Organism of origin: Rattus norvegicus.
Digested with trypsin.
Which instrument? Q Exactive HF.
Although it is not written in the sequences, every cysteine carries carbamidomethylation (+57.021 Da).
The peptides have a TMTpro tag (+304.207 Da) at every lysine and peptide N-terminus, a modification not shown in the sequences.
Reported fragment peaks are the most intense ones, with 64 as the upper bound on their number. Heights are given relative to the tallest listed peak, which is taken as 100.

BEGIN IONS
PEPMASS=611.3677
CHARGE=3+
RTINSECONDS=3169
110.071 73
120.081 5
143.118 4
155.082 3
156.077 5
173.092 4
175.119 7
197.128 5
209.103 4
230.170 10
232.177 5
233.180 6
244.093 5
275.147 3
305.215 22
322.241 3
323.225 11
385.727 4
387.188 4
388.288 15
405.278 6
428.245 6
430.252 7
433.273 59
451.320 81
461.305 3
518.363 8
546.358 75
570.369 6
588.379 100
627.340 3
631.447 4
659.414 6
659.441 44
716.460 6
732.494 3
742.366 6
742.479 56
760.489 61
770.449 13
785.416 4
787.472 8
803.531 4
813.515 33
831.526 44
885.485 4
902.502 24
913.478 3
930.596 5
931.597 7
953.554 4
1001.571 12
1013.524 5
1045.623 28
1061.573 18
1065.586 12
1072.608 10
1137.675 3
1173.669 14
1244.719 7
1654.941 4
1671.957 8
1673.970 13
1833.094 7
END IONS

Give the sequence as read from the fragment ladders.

The uncharged mass of the precursor at m/z 611.3677 (3+) is 1831.081 Da.

The y series is read from the C-terminus and starts from water plus a proton (19.018):
y1 451.320: +432.302 = K(+304.21)
y2 588.379: +137.059 = H
y3 659.414: +71.035 = A
y4 787.472: +128.058 = Q
y5 902.502: +115.030 = D
y6 1001.571: +99.069 = V
y7 1072.608: +71.037 = A
Whole peptide (MH+) minus the last y ion: 759.48 = an open gap

For the b series, read from the N-terminus and start from a proton (1.007):
b1 433.273: +432.266 = Q with the terminal +304.21
b2 546.358: +113.085 = L/I
b3 659.441: +113.083 = L/I
b4 760.489: +101.048 = T
b5 831.526: +71.037 = A
b6 930.596: +99.070 = V
b7 1045.623: +115.027 = D
b9 1244.719: +199.096 = tentatively A + Q, order unknown
What remains between the final b ion and the whole peptide (MH+, less water)? 569.36 = tentatively H + K(+304.21), order unknown

The spectrum matches QILTAVDQAHK, whose calculated mass is 1831.081 Da. The mass differences alone cannot distinguish L from I.

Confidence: 99%
Matched peaks: 451.320 -> y1, 588.379 -> y2, 659.414 -> y3, 787.472 -> y4, 902.502 -> y5, 1001.571 -> y6, 1072.608 -> y7, 433.273 -> b1, 546.358 -> b2, 659.441 -> b3, 760.489 -> b4, 831.526 -> b5, 930.596 -> b6, 1045.623 -> b7, 1244.719 -> b9, 570.369 -> y2-H2O, 770.449 -> y4-NH3, 385.727 -> y4-NH3^2, 742.479 -> b4-H2O, 813.515 -> b5-H2O, 405.278 -> a1, 518.363 -> a2, 631.447 -> a3, 732.494 -> a4, 803.531 -> a5, 155.082 -> internal TA-H2O, 173.092 -> internal TA, 209.103 -> internal AH, 244.093 -> internal DQ, 387.188 -> internal TAVD, 110.071 -> immonium H, 305.215 -> cleaved tag